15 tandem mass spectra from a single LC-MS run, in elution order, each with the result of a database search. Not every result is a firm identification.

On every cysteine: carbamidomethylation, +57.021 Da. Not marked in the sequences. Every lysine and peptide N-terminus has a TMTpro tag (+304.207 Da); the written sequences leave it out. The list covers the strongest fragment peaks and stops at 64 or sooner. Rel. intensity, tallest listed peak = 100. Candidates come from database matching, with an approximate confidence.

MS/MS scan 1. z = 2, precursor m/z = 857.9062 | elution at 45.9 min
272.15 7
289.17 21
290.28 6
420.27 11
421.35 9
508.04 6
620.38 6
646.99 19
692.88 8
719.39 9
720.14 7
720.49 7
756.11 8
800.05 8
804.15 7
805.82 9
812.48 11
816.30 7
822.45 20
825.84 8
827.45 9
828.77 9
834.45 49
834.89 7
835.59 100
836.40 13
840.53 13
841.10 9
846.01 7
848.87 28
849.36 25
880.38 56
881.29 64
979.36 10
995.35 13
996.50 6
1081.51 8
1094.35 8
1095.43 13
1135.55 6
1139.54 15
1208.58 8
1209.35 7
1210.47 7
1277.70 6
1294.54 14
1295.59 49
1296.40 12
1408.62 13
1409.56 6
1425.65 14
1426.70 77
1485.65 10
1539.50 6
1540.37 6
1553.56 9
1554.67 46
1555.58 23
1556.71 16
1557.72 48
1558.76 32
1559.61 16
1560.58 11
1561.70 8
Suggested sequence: DSLVDSGCATDNR with an M+1 precursor, 0.99
Molecular formula: C61[13C]7H113N19[15N]2O28S
Calculated mass: 1712.7960 Da
Share of listed intensity explained: 22%
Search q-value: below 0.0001
Annotation:
| m/z | ion |
|---|---|
| 272.15 | y2-NH3 |
| 289.17 | y2 |
| 420.27 | b1 |
| 620.38 | b3 |
| 719.39 | b4 |
| 816.30 | b5-H2O |
| 834.45 | b5 |
| 849.36 | precursor-NH3 2+ |
| 880.38 | y8 |
| 995.35 | y9 |
| 996.50 | y9 isotope |
| 1094.35 | y10 |
| 1294.54 | y12 |
| 1425.65 | b11 |

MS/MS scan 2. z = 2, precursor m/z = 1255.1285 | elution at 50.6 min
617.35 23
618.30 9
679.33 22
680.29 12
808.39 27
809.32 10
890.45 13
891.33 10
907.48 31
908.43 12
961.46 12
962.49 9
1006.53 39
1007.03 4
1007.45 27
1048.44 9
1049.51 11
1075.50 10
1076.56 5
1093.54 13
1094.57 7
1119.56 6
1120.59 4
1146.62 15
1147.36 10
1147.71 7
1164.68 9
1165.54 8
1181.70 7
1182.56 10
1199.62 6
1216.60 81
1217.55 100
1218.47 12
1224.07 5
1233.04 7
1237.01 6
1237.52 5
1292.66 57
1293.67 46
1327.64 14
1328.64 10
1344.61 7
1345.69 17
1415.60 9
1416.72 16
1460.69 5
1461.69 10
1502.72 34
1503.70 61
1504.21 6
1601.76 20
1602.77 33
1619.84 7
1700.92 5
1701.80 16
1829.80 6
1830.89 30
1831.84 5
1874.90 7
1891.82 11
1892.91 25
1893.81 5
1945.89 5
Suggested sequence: TGTDEVVSAQ(deam)PASAGTDAVSAGGR, 0.60 or TGTDEVVSAQPASAGTDAVSAGGR with an M+1 precursor, 0.25
The 1 Da shift has two readings: isotope or deamidation.
Annotation under the best match:
| m/z | ion |
|---|---|
| 617.35 | y7 |
| 618.30 | y7 isotope |
| 679.33 | b4 |
| 680.29 | b4 isotope |
| 808.39 | b5 |
| 809.32 | b5 isotope |
| 890.45 | y10 |
| 907.48 | b6 |
| 908.43 | b6 isotope |
| 961.46 | y11 |
| 962.49 | y11 isotope |
| 1006.53 | b7 |
| 1048.44 | y12 |
| 1075.50 | b8-H2O |
| 1093.54 | b8 |
| 1094.57 | b8 isotope |
| 1119.56 | y13 |
| 1120.59 | y13 isotope |
| 1146.62 | b9-H2O |
| 1164.68 | b9 |
| 1165.54 | b9 isotope |
| 1199.62 | y14-NH3 |
| 1216.60 | y14 |
| 1327.64 | y15-H2O |
| 1345.69 | y15 |
| 1416.72 | y16 |
| 1461.69 | b12 |
| 1503.70 | y17 |
| 1601.76 | b14-H2O |
| 1602.77 | y18 |
| 1619.84 | b14 |
| 1701.80 | y19 |
| 1830.89 | y20 |
| 1831.84 | y20 isotope |
| 1874.90 | b17-H2O |
| 1892.91 | b17 |
| 1893.81 | b17 isotope |

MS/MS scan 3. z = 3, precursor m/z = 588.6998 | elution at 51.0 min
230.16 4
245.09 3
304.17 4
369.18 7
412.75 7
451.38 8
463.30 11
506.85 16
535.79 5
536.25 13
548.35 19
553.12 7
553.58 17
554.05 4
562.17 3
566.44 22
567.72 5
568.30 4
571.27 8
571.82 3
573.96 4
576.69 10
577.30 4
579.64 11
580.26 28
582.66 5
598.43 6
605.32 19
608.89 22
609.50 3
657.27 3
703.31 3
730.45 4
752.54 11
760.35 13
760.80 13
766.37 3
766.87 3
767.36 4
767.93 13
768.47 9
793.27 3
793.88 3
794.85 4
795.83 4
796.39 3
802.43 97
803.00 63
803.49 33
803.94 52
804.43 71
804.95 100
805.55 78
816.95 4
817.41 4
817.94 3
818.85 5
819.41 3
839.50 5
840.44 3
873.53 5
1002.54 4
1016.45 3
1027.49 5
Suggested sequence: KSTSFGPK, 0.90
Molecular formula: C62[13C]21H137N13[15N]6O21
Calculated mass: 1763.0763 Da
Share of listed intensity explained: 16%
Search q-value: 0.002
Annotation:
| m/z | ion |
|---|---|
| 451.38 | y1 |
| 463.30 | b3 2+ |
| 506.85 | b4 2+ |
| 548.35 | y2 |
| 580.26 | b5 2+ |
| 605.32 | y3 |
| 608.89 | b6 2+ |
| 752.54 | y4 |
| 839.50 | y5 |
| 840.44 | y5 isotope |
| 1027.49 | y7 |

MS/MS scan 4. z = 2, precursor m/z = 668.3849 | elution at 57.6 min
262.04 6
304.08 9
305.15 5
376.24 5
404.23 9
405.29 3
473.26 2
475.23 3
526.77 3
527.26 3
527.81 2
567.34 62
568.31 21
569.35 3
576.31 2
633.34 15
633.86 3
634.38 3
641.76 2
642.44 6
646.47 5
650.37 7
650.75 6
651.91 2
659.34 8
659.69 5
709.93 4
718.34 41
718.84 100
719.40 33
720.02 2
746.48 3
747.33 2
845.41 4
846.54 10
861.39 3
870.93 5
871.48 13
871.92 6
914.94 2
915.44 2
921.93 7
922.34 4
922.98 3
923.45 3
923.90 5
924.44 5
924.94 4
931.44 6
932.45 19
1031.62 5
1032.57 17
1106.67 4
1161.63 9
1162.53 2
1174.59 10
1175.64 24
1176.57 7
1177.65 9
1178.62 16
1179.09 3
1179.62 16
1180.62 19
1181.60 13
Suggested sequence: VATGLVGEER with an M+1 precursor, 0.80
Annotation:
| m/z | ion |
|---|---|
| 304.08 | y2 |
| 376.24 | a1 |
| 404.23 | b1 |
| 405.29 | b1 isotope |
| 473.26 | y4-NH3 |
| 475.23 | b2 |
| 576.31 | b3 |
| 633.34 | b4 |
| 746.48 | b5 |
| 845.41 | b6 |
| 931.44 | y9 |
| 1031.62 | b8 |

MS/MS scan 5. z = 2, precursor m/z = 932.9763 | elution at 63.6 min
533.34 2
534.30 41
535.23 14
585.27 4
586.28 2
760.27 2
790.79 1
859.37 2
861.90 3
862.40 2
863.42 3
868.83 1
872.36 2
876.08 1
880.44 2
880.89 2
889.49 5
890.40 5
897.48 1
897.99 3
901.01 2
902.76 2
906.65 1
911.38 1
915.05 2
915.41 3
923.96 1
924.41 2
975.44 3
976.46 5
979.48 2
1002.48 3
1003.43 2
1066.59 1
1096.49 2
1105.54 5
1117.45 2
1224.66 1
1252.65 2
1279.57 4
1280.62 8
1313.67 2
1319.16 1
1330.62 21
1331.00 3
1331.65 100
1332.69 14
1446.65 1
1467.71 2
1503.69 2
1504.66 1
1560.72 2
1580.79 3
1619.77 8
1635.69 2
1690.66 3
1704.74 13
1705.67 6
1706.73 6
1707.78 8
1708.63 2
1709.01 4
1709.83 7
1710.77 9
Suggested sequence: GGDPEEIGGYPLEAR with an M+1 precursor, 0.65
Annotation:
| m/z | ion |
|---|---|
| 534.30 | b3 |
| 535.23 | b3 isotope |
| 585.27 | y5 |
| 586.28 | y5 isotope |
| 862.40 | y8 |
| 889.49 | b6 |
| 975.44 | y9 |
| 1002.48 | b7 |
| 1003.43 | b7 isotope |
| 1279.57 | b10 |
| 1330.62 | y12 |

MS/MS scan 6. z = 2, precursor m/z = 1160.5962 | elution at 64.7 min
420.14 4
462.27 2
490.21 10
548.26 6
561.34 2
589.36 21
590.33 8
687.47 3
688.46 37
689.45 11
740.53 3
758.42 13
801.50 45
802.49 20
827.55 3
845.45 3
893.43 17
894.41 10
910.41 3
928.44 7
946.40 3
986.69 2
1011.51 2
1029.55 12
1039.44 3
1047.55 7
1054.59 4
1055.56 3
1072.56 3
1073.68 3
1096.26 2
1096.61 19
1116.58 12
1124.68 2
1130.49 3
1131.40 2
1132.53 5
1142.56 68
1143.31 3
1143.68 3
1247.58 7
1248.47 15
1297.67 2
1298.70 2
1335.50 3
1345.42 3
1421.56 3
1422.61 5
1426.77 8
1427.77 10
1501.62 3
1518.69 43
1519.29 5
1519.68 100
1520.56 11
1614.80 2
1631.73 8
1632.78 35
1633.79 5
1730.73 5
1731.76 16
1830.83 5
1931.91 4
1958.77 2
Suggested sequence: GGAVVLPSSPQ(deam)EPEYDVDR, 0.60 or GGAVVLPSSPQEPEYDVDR with an M+1 precursor, 0.30
The 1 Da shift has two readings: isotope or deamidation.
Annotation under the best match:
| m/z | ion |
|---|---|
| 462.27 | a3 |
| 490.21 | b3 |
| 561.34 | a4 |
| 589.36 | b4 |
| 590.33 | b4 isotope |
| 688.46 | b5 |
| 689.45 | b5 isotope |
| 801.50 | b6 |
| 802.49 | b6 isotope |
| 893.43 | y7 |
| 894.41 | y7 isotope |
| 1054.59 | b9-H2O |
| 1055.56 | b9-H2O isotope |
| 1072.56 | b9 |
| 1248.47 | y10 |
| 1298.70 | b11 |
| 1335.50 | y11 |
| 1422.61 | y12 |
| 1427.77 | b12 |
| 1501.62 | y13-H2O |
| 1519.68 | y13 |
| 1520.56 | y13 isotope |
| 1614.80 | y14-H2O |
| 1632.78 | y14 |
| 1633.79 | y14 isotope |
| 1731.76 | y15 |
| 1830.83 | y16 |
| 1931.91 | b16 |

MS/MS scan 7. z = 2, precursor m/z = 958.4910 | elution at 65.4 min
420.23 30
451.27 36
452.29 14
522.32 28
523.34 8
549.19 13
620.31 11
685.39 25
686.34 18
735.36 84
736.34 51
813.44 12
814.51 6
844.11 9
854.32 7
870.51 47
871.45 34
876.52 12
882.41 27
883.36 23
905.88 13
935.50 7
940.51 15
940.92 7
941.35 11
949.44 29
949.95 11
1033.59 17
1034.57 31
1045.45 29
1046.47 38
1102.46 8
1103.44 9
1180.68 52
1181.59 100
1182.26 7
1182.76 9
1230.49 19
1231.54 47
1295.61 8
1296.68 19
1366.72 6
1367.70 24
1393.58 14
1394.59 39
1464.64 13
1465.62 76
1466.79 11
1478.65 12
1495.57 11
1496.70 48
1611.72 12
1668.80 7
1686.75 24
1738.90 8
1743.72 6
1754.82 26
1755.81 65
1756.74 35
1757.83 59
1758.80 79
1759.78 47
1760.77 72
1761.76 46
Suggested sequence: DEADFYGQYAK with an M+1 precursor, 0.99
Molecular formula: C75[13C]14H129N15[15N]4O27
Calculated mass: 1913.9656 Da
Share of listed intensity explained: 34%
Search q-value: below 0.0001
Annotation:
| m/z | ion |
|---|---|
| 420.23 | b1 |
| 451.27 | y1 |
| 452.29 | y1 isotope |
| 522.32 | y2 |
| 523.34 | y2 isotope |
| 549.19 | b2 |
| 620.31 | b3 |
| 685.39 | y3 |
| 735.36 | b4 |
| 736.34 | b4 isotope |
| 813.44 | y4 |
| 814.51 | y4 isotope |
| 854.32 | a5 |
| 870.51 | y5 |
| 882.41 | b5 |
| 949.95 | precursor-NH3 2+ |
| 1033.59 | y6 |
| 1045.45 | b6 |
| 1102.46 | b7 |
| 1180.68 | y7 |
| 1230.49 | b8 |
| 1295.61 | y8 |
| 1366.72 | y9 |
| 1393.58 | b9 |
| 1464.64 | b10 |
| 1478.65 | y10-NH3 |

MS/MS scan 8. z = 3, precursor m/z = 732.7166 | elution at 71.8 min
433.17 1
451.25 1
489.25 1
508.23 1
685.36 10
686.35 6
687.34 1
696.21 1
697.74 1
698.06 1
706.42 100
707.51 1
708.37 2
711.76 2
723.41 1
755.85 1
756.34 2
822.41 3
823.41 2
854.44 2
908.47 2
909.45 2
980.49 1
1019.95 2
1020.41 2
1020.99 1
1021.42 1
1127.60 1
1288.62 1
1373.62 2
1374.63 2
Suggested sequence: QQFSICFSAHPVGGSLR with an M+1 precursor, 0.90
Molecular formula: C91[13C]7H152N26[15N]2O27S
Calculated mass: 2194.1278 Da
Share of listed intensity explained: 16%
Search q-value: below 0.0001
Annotation:
| m/z | ion |
|---|---|
| 685.36 | y7 |
| 686.35 | y7 isotope |
| 822.41 | y8 |
| 980.49 | y10 |
| 1127.60 | y11 |
| 1373.62 | b9 |
| 1374.63 | b9 isotope |

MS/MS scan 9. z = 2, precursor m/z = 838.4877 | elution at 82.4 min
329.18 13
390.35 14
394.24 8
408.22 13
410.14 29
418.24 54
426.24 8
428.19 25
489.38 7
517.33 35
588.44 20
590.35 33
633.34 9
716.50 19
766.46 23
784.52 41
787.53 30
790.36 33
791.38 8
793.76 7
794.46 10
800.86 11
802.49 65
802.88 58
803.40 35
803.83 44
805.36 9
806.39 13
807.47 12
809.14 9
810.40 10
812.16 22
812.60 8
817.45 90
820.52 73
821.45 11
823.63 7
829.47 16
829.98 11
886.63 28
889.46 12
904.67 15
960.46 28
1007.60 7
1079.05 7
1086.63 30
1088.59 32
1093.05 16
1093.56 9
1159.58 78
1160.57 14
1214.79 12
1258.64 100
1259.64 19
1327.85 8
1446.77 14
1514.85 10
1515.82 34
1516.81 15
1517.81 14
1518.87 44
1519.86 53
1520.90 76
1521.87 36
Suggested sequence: LVAQAVAEQLSSR, 0.99
Molecular formula: C66[13C]7H127N19[15N]2O23
Calculated mass: 1674.9589 Da
Share of listed intensity explained: 38%
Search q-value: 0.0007
Annotation:
| m/z | ion |
|---|---|
| 390.35 | a1 |
| 418.24 | b1 |
| 489.38 | a2 |
| 517.33 | b2 |
| 588.44 | b3 |
| 590.35 | y5 |
| 716.50 | b4 |
| 787.53 | b5 |
| 790.36 | y7 |
| 791.38 | y7 isotope |
| 829.47 | precursor-H2O 2+ |
| 886.63 | b6 |
| 889.46 | y8 |
| 960.46 | y9 |
| 1086.63 | b8 |
| 1088.59 | y10 |
| 1159.58 | y11 |
| 1160.57 | y11 isotope |
| 1214.79 | b9 |
| 1258.64 | y12 |
| 1259.64 | y12 isotope |
| 1327.85 | b10 |

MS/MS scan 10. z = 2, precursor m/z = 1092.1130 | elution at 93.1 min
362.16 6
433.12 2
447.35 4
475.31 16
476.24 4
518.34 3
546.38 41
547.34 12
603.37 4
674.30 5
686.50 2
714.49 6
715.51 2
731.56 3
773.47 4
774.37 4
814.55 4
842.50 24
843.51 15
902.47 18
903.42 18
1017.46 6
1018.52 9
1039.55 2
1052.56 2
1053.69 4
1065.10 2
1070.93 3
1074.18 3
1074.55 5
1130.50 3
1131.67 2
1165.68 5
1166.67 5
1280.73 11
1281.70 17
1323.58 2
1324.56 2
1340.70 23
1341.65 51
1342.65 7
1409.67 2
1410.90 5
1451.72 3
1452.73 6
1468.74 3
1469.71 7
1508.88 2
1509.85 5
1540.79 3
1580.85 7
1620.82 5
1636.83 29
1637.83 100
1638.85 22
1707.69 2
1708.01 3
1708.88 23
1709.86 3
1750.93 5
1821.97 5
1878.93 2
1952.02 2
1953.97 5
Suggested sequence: GLAPAQ(deam)PLIDEVAGLGSNR, 0.85
Molecular formula: C89[13C]7H160N24[15N]2O31
Calculated mass: 2182.1918 Da
Share of listed intensity explained: 63%
Annotation:
| m/z | ion |
|---|---|
| 362.16 | b1 |
| 433.12 | y4 |
| 447.35 | a2 |
| 475.31 | b2 |
| 476.24 | b2 isotope |
| 518.34 | a3 |
| 546.38 | b3 or y5 |
| 603.37 | y6 |
| 674.30 | y7 |
| 686.50 | a5 |
| 714.49 | b5 |
| 715.51 | b5 isotope |
| 773.47 | y8 |
| 843.51 | b6 |
| 902.47 | y9 |
| 1017.46 | y10 |
| 1053.69 | b8 |
| 1130.50 | y11 |
| 1131.67 | y11 isotope |
| 1166.67 | b9 |
| 1281.70 | b10 |
| 1323.58 | y13-NH3 |
| 1340.70 | y13 |
| 1410.90 | b11 |
| 1451.72 | y14-H2O |
| 1452.73 | y14-NH3 |
| 1469.71 | y14 |
| 1509.85 | b12 |
| 1540.79 | y15 |
| 1580.85 | b13 |
| 1637.83 | y16 |
| 1638.85 | y16 isotope |
| 1708.88 | y17 |
| 1709.86 | y17 isotope |
| 1750.93 | b15 |
| 1821.97 | y18 |

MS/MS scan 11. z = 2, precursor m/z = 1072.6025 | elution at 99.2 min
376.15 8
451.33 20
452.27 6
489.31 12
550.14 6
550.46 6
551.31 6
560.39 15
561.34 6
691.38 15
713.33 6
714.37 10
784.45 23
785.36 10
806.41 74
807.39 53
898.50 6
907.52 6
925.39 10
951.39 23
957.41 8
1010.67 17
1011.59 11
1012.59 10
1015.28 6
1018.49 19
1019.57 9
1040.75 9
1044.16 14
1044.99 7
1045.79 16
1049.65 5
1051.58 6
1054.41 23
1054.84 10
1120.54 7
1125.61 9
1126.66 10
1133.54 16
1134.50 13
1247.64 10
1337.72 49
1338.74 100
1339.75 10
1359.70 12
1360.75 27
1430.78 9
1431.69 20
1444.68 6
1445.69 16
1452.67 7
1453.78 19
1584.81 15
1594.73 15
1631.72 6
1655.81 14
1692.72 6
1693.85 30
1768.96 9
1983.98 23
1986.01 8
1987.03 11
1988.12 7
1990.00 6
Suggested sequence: ALAMDPDDLIAYVK with an M+1 precursor, 0.99
Molecular formula: C85[13C]14H161N17[15N]4O28S
Calculated mass: 2142.1892 Da
Share of listed intensity explained: 39%
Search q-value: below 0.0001
Annotation:
| m/z | ion |
|---|---|
| 376.15 | b1 |
| 451.33 | y1 |
| 452.27 | y1 isotope |
| 489.31 | b2 |
| 550.46 | y2 |
| 560.39 | b3 |
| 561.34 | b3 isotope |
| 691.38 | b4 |
| 713.33 | y3 |
| 784.45 | y4 |
| 785.36 | y4 isotope |
| 806.41 | b5 |
| 1010.67 | y6 |
| 1011.59 | y6 isotope |
| 1018.49 | b7 |
| 1019.57 | b7 isotope |
| 1125.61 | y7 |
| 1133.54 | b8 |
| 1134.50 | b8 isotope |
| 1337.72 | y9 |
| 1359.70 | b10 |
| 1430.78 | b11 |
| 1452.67 | y10 |
| 1692.72 | b13 |

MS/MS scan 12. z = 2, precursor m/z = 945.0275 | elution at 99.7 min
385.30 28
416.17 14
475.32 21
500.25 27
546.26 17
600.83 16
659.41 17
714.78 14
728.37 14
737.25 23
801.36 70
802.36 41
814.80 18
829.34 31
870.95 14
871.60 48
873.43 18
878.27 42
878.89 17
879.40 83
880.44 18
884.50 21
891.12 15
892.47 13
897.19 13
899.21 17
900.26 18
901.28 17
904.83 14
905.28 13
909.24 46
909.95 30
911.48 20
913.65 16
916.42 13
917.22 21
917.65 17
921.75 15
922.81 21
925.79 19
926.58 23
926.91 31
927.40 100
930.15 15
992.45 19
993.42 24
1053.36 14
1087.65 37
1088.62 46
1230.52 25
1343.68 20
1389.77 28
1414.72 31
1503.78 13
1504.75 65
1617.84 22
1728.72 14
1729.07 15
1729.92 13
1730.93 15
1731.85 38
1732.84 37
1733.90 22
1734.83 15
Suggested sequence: GIAITLVDWDDIPR with an M+1 precursor, 0.65
Annotation:
| m/z | ion |
|---|---|
| 385.30 | y3 |
| 475.32 | b2 |
| 500.25 | y4 |
| 546.26 | b3 |
| 659.41 | b4 |
| 801.36 | y6 |
| 802.36 | y6 isotope |
| 873.43 | b6 |
| 916.42 | y7 |
| 1087.65 | b8 |
| 1503.78 | b11 |

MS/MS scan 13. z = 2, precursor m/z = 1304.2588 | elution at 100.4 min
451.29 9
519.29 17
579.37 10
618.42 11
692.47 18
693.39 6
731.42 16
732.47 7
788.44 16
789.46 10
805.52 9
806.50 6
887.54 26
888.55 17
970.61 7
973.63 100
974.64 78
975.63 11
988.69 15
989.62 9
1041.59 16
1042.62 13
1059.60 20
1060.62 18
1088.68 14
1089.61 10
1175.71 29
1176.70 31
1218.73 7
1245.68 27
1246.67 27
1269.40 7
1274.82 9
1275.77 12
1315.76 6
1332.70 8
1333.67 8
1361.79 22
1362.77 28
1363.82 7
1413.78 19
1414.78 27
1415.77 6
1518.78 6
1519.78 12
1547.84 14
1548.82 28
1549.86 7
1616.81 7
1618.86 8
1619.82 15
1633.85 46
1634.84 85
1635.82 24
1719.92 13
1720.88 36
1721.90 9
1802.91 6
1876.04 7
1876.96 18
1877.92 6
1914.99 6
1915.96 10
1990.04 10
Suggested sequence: VDVLGVTAWSVSDPALLQK with an M+1 precursor, 0.99
Molecular formula: C107[13C]14H198N24[15N]4O34
Calculated mass: 2605.4976 Da
Share of listed intensity explained: 60%
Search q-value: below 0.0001
Annotation:
| m/z | ion |
|---|---|
| 451.29 | y1 |
| 519.29 | b2 |
| 579.37 | y2 |
| 618.42 | b3 |
| 692.47 | y3 |
| 693.39 | y3 isotope |
| 731.42 | b4 |
| 732.47 | b4 isotope |
| 788.44 | b5 |
| 789.46 | b5 isotope |
| 805.52 | y4 |
| 887.54 | b6 |
| 888.55 | b6 isotope |
| 970.61 | b7-H2O |
| 973.63 | y6 |
| 974.64 | y6 isotope |
| 988.69 | b7 |
| 989.62 | b7 isotope |
| 1041.59 | b8-H2O |
| 1042.62 | b8-H2O isotope |
| 1059.60 | b8 |
| 1088.68 | y7 |
| 1089.61 | y7 isotope |
| 1175.71 | y8 |
| 1245.68 | b9 |
| 1274.82 | y9 |
| 1315.76 | b10-NH3 |
| 1332.70 | b10 |
| 1361.79 | y10 |
| 1413.78 | b11-H2O |
| 1518.78 | b12 |
| 1547.84 | y11 |
| 1616.81 | b13-NH3 |
| 1618.86 | y12 |
| 1633.85 | b13 |
| 1719.92 | y13 |
| 1876.04 | y15 |
| 1914.99 | b16 |

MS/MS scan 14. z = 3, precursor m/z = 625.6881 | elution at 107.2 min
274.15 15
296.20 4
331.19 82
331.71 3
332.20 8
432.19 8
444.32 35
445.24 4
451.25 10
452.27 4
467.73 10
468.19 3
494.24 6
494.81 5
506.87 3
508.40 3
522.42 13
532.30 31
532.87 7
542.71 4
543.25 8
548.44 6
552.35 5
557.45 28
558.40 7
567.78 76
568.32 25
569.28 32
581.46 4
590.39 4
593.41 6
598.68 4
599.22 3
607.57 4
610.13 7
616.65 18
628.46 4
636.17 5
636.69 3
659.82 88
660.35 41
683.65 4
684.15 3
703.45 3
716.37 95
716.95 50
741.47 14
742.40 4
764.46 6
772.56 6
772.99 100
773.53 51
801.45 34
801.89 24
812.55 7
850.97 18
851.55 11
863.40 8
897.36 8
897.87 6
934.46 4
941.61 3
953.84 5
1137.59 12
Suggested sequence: TAGDDVAEALALLGVR, 0.90
Molecular formula: C75[13C]7H140N20[15N]2O27
Calculated mass: 1874.0434 Da
Share of listed intensity explained: 61%
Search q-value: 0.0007
Annotation:
| m/z | ion |
|---|---|
| 274.15 | y2 |
| 331.19 | y3 |
| 444.32 | y4 |
| 445.24 | y4 isotope |
| 467.73 | b7 2+ |
| 506.87 | y10 2+ |
| 532.30 | b8 2+ |
| 557.45 | y5 |
| 558.40 | y5 isotope |
| 567.78 | b9 2+ |
| 628.46 | y6 |
| 659.82 | b11 2+ |
| 716.37 | b12 2+ |
| 741.47 | y7 |
| 742.40 | y7 isotope |
| 764.46 | b5 |
| 772.99 | b13 2+ |
| 801.45 | b14 2+ |
| 812.55 | y8 |
| 850.97 | b15 2+ |
| 863.40 | b6 |
| 934.46 | b7 |
| 941.61 | y9 |

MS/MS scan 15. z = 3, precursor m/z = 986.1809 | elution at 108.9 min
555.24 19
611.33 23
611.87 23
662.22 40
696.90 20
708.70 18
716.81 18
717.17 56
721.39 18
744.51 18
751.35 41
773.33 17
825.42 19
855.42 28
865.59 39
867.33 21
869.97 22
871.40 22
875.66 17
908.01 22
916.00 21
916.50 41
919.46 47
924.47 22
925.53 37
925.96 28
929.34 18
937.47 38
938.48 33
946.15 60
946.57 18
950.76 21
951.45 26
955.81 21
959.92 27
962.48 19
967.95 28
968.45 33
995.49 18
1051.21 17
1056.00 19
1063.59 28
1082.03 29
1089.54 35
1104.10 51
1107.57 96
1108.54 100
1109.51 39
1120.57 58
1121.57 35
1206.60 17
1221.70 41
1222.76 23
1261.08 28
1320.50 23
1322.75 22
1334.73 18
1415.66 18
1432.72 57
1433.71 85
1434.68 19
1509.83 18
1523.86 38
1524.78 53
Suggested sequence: LYEDLGLLTSNPEVGADLSDLFNR with an M+1 precursor, 0.85 or LYEDLGLLTSN(deam)PEVGADLSDLFNR, 0.05
The 1 Da shift has two readings: isotope or deamidation.
Molecular formula: C125[13C]7H208N30[15N]2O44
Calculated mass: 2954.5198 Da
Share of listed intensity explained: 32%
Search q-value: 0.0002
Annotation under the best match:
| m/z | ion |
|---|---|
| 717.17 | y13 2+ |
| 751.35 | y6 |
| 825.42 | b4 |
| 875.66 | b13 2+ |
| 924.47 | y17 2+ |
| 962.48 | y8-NH3 |
| 995.49 | b6 |
| 1107.57 | y10 |
| 1108.54 | b7 |
| 1109.51 | b7 isotope |
| 1206.60 | y11 |
| 1221.70 | b8 |
| 1222.76 | b8 isotope |
| 1322.75 | b9 |
| 1415.66 | y13-NH3 |
| 1432.72 | y13 |
| 1523.86 | b11 |

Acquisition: The sample was prepared from Streptomyces formicae. Recorded for this sample: material: whole-cell biomass; medium: SFM agar; time: 5 days growth. Cleavage enzyme: trypsin. Instrument and fragmentation method: Orbitrap Eclipse, CID. Expect fragment mass errors of up to 0.5 m/z.